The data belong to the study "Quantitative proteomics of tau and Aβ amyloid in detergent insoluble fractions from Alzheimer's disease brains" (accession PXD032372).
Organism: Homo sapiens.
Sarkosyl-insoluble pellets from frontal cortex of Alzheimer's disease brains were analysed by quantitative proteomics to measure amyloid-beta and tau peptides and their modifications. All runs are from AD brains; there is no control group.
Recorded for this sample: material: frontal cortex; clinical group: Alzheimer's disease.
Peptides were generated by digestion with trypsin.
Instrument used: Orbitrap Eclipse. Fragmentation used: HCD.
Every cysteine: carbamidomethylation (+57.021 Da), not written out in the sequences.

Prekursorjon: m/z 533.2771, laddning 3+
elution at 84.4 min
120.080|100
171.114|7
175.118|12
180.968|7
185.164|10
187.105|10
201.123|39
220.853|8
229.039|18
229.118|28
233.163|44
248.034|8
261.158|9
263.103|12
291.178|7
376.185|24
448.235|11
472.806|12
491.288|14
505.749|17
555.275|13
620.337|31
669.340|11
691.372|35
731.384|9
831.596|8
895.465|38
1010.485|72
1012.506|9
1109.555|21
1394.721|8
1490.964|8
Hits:
1. LFDLVDGFAESTKR [99%]
Formula: C72H112N18O23
Calculated mass: 1596.8148 Da
Error: -3.3 ppm
Matched intensity: 81%
Backbone bonds with an ion: 9 of 13
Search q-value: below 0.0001
Protein: Neurofibromin (NF1, P21359)
Species: Homo sapiens
Neutral mass: 1596.809 Da
Ion assignments:
m/z 120.080: imm(F)
m/z 1010.485: y9
m/z 233.163: a2
m/z 201.123: DL-CO internal
m/z 895.465: y8
m/z 691.372: y6
m/z 620.337: y5
m/z 229.118: DL internal
m/z 376.185: b3
m/z 1109.555: y10
m/z 505.749: y9++
m/z 491.288: y4
m/z 555.275: y10++
m/z 175.118: y1
m/z 263.103: FD internal
m/z 669.340: y12++
m/z 448.235: y8++
m/z 261.158: b2